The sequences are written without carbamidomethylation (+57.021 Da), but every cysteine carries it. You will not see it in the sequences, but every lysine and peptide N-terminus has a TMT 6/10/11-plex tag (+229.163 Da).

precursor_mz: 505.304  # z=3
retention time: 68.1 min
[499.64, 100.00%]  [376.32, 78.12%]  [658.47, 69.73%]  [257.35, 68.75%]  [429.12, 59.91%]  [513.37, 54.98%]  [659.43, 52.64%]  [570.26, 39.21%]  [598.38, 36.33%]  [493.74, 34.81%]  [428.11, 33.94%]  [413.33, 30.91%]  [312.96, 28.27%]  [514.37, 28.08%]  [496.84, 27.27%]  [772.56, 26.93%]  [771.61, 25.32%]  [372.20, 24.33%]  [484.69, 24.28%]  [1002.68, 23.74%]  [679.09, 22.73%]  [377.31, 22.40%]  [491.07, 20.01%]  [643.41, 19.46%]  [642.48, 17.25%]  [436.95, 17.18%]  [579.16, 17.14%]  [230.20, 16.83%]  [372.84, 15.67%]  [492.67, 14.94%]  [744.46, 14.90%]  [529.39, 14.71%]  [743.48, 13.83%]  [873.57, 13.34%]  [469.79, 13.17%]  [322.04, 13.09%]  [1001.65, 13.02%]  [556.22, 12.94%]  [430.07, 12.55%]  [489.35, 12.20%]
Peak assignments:
y1+ +K	376.32
y2+ +H	513.37
y2++	257.35
y3+ +E	642.48
y3++	322.04
y4+ +T	743.48
y4++	372.20
y5++ +I	429.12
y6++ +E	493.74
b3+ +SLV	529.39
b4+ +E	658.47
b5+ +I	771.61
b6++ +T	436.95
b7+ +E	1001.65
b8++ +H	570.26
precursor-H2O+++	499.64
y1+ isotope	377.31
Candidate sequences:
* SLVEITEHK (99%)
Modifications: only the fixed ones | Bonds covered: 6 of 8 | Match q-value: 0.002 | Protein: Protein SCAF11 (SCAF11, Q99590) | Peptide ends: one end was not made by the enzyme | Residues the ladder does not order: S1-V3

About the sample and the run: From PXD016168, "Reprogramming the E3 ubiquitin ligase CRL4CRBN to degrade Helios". Species: Homo sapiens. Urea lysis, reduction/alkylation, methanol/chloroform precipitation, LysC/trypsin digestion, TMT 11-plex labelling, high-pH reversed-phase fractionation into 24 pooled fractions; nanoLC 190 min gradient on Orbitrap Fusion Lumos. The digestion used trypsin. The instrument was Orbitrap Fusion Lumos, and the fragmentation method was CID. The fragment scans are low resolution (about ±0.5 m/z).